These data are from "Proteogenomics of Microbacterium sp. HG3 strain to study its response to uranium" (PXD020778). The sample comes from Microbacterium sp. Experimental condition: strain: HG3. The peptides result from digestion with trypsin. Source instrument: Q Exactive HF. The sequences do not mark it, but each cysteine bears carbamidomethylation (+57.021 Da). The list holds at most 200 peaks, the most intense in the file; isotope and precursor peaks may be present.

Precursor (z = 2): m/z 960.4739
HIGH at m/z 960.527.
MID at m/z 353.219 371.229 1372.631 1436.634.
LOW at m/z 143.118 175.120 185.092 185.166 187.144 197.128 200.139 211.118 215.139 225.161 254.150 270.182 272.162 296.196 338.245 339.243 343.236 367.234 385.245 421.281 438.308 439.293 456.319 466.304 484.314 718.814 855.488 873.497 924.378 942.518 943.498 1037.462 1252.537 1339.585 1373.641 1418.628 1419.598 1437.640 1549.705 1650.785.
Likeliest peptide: VGITLPSGSALSEEQM[+15.9949]ER
Conf.: 0.90
PTMs: oxidation on M16
Mass error: +1.4 ppm
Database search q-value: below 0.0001
Observed mass: 1918.933 Da
Residues whose order the peaks leave open: V1-I3, G8-A10, S12-E17
Interpreted peaks:
  1436.634 y(13)
  1372.631 y(13)-CH4SO
  353.219 b(4)-H2O
  371.229 b(4)
  1437.640 y(13) M+1
  272.162 int(GIT)
  254.150 int(GIT-H2O)
  187.144 int(IT-CO)
  215.139 int(IT)
  924.378 y(7)
  385.245 int(GITL)
  466.304 b(5)-H2O
  175.120 y(1)
  197.128 int(IT-H2O)
  484.314 b(5)
  456.319 a(5)
  270.182 b(3)
  1418.628 y(13)-H2O
  1419.598 y(13)-NH3
  1252.537 y(11)
  1373.641 y(13)-CH4SO M+1
  343.236 a(4)
  1549.705 y(14)
  718.814 y(13)^2
  1650.785 y(15)
  1037.462 y(8)
  1339.585 y(12)
  185.092 int(PS)